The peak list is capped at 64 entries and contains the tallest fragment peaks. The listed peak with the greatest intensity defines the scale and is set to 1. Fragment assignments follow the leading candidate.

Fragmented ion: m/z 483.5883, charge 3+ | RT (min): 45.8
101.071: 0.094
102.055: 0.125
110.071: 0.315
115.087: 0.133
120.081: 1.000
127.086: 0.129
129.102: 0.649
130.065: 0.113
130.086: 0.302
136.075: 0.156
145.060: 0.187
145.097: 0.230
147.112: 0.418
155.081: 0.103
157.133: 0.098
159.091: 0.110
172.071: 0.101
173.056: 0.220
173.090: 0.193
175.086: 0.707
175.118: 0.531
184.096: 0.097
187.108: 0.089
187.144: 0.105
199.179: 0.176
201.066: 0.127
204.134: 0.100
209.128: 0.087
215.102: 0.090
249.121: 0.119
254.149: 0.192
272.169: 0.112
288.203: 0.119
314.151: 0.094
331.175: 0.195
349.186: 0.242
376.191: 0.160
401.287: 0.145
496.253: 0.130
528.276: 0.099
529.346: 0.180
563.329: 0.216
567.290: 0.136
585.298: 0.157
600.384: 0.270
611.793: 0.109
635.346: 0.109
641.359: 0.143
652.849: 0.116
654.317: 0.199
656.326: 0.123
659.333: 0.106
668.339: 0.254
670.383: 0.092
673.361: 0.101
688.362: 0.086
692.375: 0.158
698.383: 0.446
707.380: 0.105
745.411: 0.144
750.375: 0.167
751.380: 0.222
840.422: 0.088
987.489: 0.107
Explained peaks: 147.112 is y1 +K | 349.186 is y2 +W(ox) | 496.253 is y3 +F | 567.290 is y4 +A | 654.317 is y5 +S | 751.380 is y6 +P | 376.191 is y6^2+ | 611.793 is y10^2+ | 668.339 is y11^2+ +L | 641.359 is b5 | 698.383 is b6 +G | 129.102 is y1-H2O | 130.086 is y1-NH3 | 331.175 is y2-H2O | 659.333 is y11-H2O^2+ | 199.179 is a2 | 670.383 is a6 | 528.276 is int. LREE | 102.055 is immonium E | 120.081 is immonium F | 159.091 is immonium W
Call: ILREEGPSAFW(ox)K
How sure: 90%
PTMs: oxidation on W11; Chemical formula: C67H101N17O19; Calculated mass: 1447.7460 Da; Error: -2.0 ppm; Matched intensity: 43%; Bonds covered: 9 of 11; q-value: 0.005; From protein: Electrogenic aspartate/glutamate antiporter SLC25A12, mitochondrial (Slc25a12, F1LX07); Protein's organism: Rattus norvegicus; Observed mass: 1447.743 Da

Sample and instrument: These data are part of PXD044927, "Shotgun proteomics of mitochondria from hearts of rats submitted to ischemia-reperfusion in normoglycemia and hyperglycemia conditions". Taxonomy: Rattus norvegicus. Recorded for this sample: material: cardiac mitochondria; treatment: ex vivo ischemia-reperfusion; medium: hyperglycemic Krebs-Henseleit buffer. Proteolysis was carried out with trypsin. The mass spectrometer was Q Exactive HF.